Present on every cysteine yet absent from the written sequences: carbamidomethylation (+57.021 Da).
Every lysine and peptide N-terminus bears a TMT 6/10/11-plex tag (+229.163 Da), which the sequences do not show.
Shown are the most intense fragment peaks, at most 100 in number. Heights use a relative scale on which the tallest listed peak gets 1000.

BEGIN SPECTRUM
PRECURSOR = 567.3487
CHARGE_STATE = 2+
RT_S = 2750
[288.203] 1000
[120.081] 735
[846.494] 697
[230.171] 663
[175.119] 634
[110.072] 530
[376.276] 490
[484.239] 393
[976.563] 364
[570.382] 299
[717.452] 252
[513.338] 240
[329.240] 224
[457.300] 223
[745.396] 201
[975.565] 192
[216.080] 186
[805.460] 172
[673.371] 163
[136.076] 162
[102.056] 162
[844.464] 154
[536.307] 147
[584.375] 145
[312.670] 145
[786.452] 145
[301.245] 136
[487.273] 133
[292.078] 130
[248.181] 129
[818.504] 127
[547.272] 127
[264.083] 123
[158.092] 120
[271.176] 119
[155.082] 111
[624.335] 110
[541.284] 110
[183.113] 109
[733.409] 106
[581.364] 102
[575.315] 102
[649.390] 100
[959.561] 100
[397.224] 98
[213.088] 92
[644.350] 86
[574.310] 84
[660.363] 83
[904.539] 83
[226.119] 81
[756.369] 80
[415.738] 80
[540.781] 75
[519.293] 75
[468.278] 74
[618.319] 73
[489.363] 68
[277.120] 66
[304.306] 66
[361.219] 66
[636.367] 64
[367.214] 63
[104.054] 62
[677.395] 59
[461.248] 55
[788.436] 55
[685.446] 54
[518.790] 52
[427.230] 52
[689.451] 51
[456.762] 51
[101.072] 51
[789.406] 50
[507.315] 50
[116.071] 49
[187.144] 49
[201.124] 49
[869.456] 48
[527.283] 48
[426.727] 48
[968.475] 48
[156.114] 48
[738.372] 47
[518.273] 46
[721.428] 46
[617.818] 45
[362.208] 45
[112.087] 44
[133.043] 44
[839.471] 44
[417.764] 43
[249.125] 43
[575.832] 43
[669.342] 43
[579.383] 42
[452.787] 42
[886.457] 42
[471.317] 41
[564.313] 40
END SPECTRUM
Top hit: VQLFEIR
Conf.: very strong, 99%
Next best: -
Molecular formula: C50[13C]4H89N12[15N]O13 | Precursor error: +1.9 ppm | Matched intensity: 42% | Bonds covered: 6 of 6 | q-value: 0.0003 | Observed mass: 1132.683 Da | Stretches of unproven order: none
Assigned peaks: imm. Q (101.072) | imm. E (102.056) | imm. R-NH3 (112.087) | imm. F (120.081) | y1-NH3 (158.092) | y1 (175.119) | intact tag (230.171) | y2-NH3 (271.176) | y2 (288.203) | a1 (301.245) | b1 (329.240) | b2 (457.300) | y4 (564.313) | b3 (570.382) | y5 (677.395) | a4 (689.451) | b4 (717.452) | y6-NH3 (788.436) | y6 (805.460) | a5 (818.504) | b5 (846.494)

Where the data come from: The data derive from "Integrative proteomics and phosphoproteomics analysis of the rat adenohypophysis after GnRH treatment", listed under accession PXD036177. This one is from Rattus norvegicus. Conditions of this sample: material: adenohypophysis; multiplexed conditions: negative control and GnRH (gonadorelin) treated. The proteins were cleaved with trypsin. Setup: Q Exactive HF, HCD.